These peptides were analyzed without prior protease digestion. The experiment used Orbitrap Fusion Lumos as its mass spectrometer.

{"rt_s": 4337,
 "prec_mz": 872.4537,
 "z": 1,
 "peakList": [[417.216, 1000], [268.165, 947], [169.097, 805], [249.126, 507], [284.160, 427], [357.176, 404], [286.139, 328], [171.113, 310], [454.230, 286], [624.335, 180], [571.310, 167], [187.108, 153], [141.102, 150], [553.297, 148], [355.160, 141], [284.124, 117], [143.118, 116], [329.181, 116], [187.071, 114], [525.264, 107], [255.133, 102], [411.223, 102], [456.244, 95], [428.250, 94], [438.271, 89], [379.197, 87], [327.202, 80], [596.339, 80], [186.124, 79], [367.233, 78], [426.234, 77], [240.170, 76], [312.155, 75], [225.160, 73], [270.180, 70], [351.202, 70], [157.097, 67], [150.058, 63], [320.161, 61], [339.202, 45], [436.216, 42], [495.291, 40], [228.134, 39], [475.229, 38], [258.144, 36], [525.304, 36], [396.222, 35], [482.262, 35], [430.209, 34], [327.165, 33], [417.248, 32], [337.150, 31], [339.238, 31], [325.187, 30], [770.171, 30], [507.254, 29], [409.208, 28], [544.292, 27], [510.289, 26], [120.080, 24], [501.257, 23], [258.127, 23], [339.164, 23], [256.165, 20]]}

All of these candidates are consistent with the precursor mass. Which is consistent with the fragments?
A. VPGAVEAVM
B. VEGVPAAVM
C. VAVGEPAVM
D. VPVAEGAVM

Final answer: C, VAVGEPAVM. Counting the matched b and y ions gives 6 for A, 7 for B, 10 for C and 6 for D.

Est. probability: 99%
Peak annotations:
a(2)+ 143.118
y(1)+ 150.058
b(2)+ 171.113
int(AVG) 228.134
y(2)+ 249.126
int(PAV) 268.165
b(3)+ 270.180
int(GEP) 284.124
int(VGE) 286.139
y(3)+ 320.161
b(4)+ 327.202
int(GEPA) 355.160
int(AVGE) 357.176
y(4)+ 417.216
a(5)+ 428.250
b(5)+ 456.244
a(6)+ 525.304
b(6)+ 553.297
a(7)+ 596.339
b(7)+ 624.335